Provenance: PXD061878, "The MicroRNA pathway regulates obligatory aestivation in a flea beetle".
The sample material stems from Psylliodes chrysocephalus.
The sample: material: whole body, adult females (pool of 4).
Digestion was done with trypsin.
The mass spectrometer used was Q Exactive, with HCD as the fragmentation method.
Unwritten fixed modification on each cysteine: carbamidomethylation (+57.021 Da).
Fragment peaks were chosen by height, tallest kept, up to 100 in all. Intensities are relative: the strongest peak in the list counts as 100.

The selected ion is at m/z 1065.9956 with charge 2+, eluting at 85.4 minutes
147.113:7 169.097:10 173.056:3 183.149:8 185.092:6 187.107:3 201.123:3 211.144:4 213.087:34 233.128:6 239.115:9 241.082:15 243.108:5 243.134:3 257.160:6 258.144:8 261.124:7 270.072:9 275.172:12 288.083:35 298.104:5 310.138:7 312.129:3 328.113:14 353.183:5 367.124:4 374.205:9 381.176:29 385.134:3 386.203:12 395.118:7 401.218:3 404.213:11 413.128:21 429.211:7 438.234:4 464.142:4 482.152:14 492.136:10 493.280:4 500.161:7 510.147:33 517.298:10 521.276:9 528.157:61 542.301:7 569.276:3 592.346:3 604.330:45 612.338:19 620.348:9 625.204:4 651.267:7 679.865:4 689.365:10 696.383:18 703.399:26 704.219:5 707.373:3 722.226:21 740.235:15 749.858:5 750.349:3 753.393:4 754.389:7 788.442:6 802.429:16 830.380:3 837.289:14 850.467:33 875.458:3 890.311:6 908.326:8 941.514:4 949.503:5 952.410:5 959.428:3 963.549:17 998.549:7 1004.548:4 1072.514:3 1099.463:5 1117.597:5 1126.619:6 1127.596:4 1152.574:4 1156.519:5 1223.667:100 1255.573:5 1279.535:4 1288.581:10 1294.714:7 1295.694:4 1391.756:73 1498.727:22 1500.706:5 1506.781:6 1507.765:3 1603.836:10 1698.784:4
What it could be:
1. (-17.03)-QEGDDPDPAPYLFVSLEQK - very strong
Modified residues: cyclisation to pyroglutamate on the N-terminus | Chemical formula: C96H139N21O34 | Theoretical neutral mass: 2129.9793 Da | Matched intensity: 77% | Bonds covered: 17 of 18 | Taxon: Psylliodes chrysocephalus | Measured neutral mass: 2129.977 Da
Fragment matches: 147.11: y1, 169.10: internal PA, 173.06: internal GD, 187.11: internal VS, 201.12: internal SL, 213.09: a2, 233.13: internal PY-CO, 241.08: b2, 243.13: internal LE, 257.16: y2-H2O, 258.14: y2-NH3, 261.12: internal PY, 275.17: y2, 288.08: internal GDD, 298.10: b3, 310.14: internal PDP, 328.11: internal DDP, 374.21: internal PYL, 381.18: internal PDPA, 385.13: a4, 386.20: y3-H2O, 395.12: b4-H2O, 404.21: y3, 413.13: b4, 429.21: internal PAPY, 500.16: a5, 510.15: b5-H2O, 517.30: y4, 521.28: internal PYLF, 528.16: b5, 542.30: internal PAPYL, 604.33: y5, 612.34: y10++, 620.35: internal PYLFV, 625.20: b6, 689.37: internal PAPYLF, 696.38: y12++, 703.40: y6, 707.37: internal PYLFVS, 722.23: b7-H2O, 740.24: b7, 802.43: y14++, 837.29: b8, 850.47: y7, 890.31: b9-H2O, 908.33: b9, 963.55: y8, 1126.62: y9, 1223.67: y10, 1294.71: y11, 1391.76: y12, 1506.78: y13, 1603.84: y14